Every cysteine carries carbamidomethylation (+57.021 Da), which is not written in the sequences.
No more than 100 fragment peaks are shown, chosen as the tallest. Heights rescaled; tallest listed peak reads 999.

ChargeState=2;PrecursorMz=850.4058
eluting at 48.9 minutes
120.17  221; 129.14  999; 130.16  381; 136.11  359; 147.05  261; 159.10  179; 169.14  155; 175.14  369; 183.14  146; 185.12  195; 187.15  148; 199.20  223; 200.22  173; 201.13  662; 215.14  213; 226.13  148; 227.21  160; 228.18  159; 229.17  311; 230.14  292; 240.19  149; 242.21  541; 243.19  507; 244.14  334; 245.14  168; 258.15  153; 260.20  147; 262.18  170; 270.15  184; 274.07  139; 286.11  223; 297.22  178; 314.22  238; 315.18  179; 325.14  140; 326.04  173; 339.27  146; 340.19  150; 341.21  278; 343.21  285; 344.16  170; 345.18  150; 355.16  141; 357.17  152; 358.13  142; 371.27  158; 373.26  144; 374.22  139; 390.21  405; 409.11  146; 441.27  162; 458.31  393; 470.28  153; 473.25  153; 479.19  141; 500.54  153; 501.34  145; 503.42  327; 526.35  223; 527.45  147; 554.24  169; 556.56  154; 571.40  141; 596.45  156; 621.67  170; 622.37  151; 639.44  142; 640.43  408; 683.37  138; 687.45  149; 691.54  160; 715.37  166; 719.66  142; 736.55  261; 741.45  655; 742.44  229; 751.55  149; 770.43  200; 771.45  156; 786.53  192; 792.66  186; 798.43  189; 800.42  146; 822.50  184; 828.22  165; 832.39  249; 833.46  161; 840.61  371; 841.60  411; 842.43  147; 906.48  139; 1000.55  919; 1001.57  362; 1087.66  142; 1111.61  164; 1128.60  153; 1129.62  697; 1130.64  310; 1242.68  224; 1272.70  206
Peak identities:
y1: 175.14
a2: 201.13
b2: 229.17
b3-H2O: 325.14
b3: 343.21
y3-NH3: 373.26
y3: 390.21
b4-NH3: 441.27
b4: 458.31
y4: 503.42
b5-NH3: 554.24
b5: 571.40
y5: 640.43
b6-NH3: 683.37
y12++: 736.55
y6: 741.45
y6 iso1: 742.44
y7-H2O: 822.50
y7: 840.61
precursor-H2O++: 841.60
y8: 1000.55
y8 iso1: 1001.57
y9-H2O: 1111.61
y9: 1129.62
y9 iso1: 1130.64
y10: 1242.68
Peptide: DLNDLECVTHLSQR
Probability correct: 0.99
Alternatives: none in contention
Precursor mass error: -1.5 ppm
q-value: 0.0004
Neutral mass: 1698.797 Da
Order not shown by the fragments: D1-L2, S12-Q13

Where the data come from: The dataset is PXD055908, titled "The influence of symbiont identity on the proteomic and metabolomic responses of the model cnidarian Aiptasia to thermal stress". Species sampled: Exaiptasia diaphana. Digestion of the proteins employed trypsin. Run on Orbitrap Fusion Lumos, fragmented with HCD. Expect fragment mass errors of up to 0.5 m/z.